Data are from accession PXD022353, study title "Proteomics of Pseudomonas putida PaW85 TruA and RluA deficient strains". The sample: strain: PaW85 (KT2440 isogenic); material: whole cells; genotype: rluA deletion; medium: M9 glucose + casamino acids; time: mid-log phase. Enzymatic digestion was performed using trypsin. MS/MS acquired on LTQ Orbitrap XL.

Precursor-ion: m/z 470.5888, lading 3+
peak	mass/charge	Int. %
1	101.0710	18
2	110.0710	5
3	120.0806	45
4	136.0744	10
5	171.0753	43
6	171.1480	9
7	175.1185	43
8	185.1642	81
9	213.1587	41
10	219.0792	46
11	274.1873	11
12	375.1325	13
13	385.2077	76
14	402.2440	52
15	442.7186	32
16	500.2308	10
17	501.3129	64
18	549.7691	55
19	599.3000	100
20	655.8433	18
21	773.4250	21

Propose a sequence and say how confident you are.
1. VLVVDDSGFFRR 99%

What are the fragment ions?
F immonium = 120.0806, y1 = 175.1185, a2 = 185.1642, b2 = 213.1587, y6 2+ = 385.2077, y7 2+ = 442.7186, y8 2+ = 500.2308, y9 2+ = 549.7691, y10 2+ = 599.3000, y11 2+ = 655.8433

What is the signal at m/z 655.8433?
For m/z 655.8433, the assignment is y11 2+: the last 11 residues (LVVDDSGFFRR), charge 2+.